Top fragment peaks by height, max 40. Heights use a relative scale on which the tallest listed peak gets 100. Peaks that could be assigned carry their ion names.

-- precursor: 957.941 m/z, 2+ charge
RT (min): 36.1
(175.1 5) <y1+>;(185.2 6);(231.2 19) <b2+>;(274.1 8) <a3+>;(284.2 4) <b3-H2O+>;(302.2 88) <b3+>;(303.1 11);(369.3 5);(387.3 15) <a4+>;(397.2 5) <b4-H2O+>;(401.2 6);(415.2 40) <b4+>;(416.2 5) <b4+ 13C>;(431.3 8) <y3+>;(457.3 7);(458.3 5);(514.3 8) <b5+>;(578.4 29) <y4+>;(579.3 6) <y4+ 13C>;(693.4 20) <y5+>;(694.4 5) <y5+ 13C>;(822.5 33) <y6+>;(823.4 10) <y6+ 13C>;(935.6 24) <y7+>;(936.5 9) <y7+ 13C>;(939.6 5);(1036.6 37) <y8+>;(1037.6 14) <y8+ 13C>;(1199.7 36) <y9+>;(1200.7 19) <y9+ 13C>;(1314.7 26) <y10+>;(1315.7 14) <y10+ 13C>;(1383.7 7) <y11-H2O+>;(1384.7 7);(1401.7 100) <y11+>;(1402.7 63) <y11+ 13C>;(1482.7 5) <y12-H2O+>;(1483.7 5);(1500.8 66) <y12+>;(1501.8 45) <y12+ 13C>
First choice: DDAIVSDYTIEDFQQR
Confidence in the match: confident, 99%
Chemical formula: C82H123N21O32; Monoisotopic mass: 1913.8643 Da; Cleavages seen: 13 of 15; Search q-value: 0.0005

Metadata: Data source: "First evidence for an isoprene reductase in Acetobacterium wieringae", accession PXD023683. Sample conditions: organism: enrichment culture (Acetobacterium wieringae and Comamonas sp.); material: cells; medium: H2/bicarbonate minimal medium; treatment: isoprene; time: 10 days. Enzyme used for proteolysis: trypsin. These are HCD spectra acquired on Orbitrap Fusion Lumos. The fragment scans are low resolution (about ±0.5 m/z).